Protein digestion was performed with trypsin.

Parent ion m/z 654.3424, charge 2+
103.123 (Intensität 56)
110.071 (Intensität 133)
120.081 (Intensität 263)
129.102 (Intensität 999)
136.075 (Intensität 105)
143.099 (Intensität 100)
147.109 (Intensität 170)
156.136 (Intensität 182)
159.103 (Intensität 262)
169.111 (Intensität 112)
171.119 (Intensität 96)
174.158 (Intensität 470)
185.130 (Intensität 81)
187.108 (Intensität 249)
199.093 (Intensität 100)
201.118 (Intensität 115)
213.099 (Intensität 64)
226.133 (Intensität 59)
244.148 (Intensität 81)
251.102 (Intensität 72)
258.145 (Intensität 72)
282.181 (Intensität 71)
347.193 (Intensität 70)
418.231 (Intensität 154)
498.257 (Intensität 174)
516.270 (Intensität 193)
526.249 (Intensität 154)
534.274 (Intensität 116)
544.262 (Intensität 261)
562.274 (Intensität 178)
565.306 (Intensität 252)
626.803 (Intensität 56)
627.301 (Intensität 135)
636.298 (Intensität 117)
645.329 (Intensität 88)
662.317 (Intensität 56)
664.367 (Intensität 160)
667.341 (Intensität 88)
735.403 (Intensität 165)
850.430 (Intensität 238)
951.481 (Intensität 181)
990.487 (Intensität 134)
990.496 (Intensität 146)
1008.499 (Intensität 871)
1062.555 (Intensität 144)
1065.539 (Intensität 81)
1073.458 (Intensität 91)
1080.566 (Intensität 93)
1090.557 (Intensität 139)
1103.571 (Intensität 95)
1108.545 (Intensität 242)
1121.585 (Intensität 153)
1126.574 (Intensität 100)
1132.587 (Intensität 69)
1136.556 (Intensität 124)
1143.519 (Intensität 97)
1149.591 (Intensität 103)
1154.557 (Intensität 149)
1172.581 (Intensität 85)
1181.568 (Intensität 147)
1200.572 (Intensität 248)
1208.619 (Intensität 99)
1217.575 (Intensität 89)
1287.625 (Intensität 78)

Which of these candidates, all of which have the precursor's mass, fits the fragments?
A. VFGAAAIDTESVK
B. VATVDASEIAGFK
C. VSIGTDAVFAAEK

(C)

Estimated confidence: 90%
Fragment annotation:
imm(F) 120.081
y1-H2O 129.102
b2 187.108
y2-H2O 258.145
b3-H2O 282.181
y3 347.193
y4 418.231
y6 664.367
y7 735.403
y8 850.430
y9 951.481
y10-H2O 990.487
y10 1008.499
y11-H2O 1103.571
y11 1121.585
y12 1208.619